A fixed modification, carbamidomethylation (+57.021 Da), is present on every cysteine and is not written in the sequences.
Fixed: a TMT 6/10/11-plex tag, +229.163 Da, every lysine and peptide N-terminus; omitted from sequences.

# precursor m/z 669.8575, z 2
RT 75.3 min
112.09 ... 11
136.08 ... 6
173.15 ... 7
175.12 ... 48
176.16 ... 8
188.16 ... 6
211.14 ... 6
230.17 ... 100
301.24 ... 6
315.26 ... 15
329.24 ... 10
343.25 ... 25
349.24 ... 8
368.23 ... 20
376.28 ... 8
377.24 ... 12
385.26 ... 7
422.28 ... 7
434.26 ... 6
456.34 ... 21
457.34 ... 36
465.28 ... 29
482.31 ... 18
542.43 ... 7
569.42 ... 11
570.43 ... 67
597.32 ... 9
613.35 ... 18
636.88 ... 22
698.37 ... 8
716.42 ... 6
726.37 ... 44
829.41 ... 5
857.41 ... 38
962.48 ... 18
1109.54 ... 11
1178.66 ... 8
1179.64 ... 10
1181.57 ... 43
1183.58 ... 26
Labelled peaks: 175.12 = y1 +R, 385.26 = y3 +PI, 482.31 = y4 +P, 613.35 = y5 +M, 962.48 = y8 +GYE, 377.24 = b1 +F, 434.26 = b2 +G, 597.32 = b3 +Y, 726.37 = b4 +E, 857.41 = b5 +M, 368.23 = y3-NH3, 465.28 = y4-NH3, 349.24 = a1, 698.37 = a4, 829.41 = a5, 112.09 = R-NH3 immonium, 136.08 = Y immonium, 230.17 = whole tag
Potential peptides:
1. FGYEMPPIR [confident]
Mods: only the fixed ones
Precursor error: -0.0 ppm
Bond coverage: 7 of 8
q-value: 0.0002
Taxon: Synechococcus elongatus
Neutral mass: 1337.700 Da
Order not shown by the fragments: P7-I8

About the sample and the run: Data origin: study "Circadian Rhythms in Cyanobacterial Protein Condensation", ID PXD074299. Origin (species): Synechococcus elongatus PCC 7942 = FACHB-805. Recorded for this sample: strain: PCC 7942; time: dusk; extract: insoluble pellet fraction. The sample was digested using trypsin. The measurements used Orbitrap Fusion Lumos as the mass spectrometer and HCD for fragmentation.